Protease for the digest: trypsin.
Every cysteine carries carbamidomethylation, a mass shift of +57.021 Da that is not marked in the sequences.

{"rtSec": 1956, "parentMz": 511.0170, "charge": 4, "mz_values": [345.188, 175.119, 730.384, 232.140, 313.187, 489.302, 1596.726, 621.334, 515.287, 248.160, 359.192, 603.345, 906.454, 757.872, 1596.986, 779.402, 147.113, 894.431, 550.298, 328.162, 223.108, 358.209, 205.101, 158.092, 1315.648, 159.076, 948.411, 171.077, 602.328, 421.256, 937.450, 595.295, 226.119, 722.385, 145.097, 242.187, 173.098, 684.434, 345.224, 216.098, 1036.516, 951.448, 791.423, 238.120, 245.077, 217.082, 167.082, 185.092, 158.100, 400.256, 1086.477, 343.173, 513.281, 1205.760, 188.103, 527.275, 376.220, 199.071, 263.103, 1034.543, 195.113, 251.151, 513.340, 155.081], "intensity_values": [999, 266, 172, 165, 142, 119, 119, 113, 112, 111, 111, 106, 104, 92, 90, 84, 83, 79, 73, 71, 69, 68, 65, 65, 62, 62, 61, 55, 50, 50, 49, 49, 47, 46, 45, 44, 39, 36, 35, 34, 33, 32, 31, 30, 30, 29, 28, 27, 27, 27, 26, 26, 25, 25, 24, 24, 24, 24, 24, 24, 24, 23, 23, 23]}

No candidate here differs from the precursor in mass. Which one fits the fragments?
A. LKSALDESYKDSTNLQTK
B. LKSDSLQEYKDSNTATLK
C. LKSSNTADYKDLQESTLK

A - LKSALDESYKDSTNLQTK. Matches (b and y ions) = 11 for A, 2 for B and 2 for C.

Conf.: high, 99%
Fragment matches: {"y4": 489.30, "y2": 248.16, "y3-NH3": 359.19, "y5": 603.35, "y8": 906.45, "y1": 147.11, "y3-H2O": 358.21, "b2": 242.19, "y7": 791.42, "b4": 400.26, "y3": 376.22, "y9": 1034.54, "b5": 513.34}